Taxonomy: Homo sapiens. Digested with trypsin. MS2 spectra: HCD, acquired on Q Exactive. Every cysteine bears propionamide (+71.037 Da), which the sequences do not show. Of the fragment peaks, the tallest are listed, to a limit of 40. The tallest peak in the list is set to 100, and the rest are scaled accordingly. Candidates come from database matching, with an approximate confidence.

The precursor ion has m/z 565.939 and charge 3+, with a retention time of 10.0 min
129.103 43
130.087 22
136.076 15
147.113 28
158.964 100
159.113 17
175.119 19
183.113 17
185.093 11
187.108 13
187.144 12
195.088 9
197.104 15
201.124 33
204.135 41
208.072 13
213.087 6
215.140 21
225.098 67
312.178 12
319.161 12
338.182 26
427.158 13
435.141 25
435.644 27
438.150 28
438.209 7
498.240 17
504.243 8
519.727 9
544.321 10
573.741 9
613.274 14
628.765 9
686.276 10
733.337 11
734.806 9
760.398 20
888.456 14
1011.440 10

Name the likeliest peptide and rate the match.
SHLVIM[Oxidation]HEEGEVDGK [98%]

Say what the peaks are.
129.103 y1-H2O
130.087 y1-NH3
147.113 y1
187.108 y2-NH3
197.104 a2
204.135 y2
225.098 b2
319.161 y3
338.182 b3
573.741 y10^2+
733.337 y7

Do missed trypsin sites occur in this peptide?
Zero missed sites.

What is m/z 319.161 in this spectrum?
The identity of the m/z 319.161 peak is y3: the last 3 residues (DGK), charge 1+.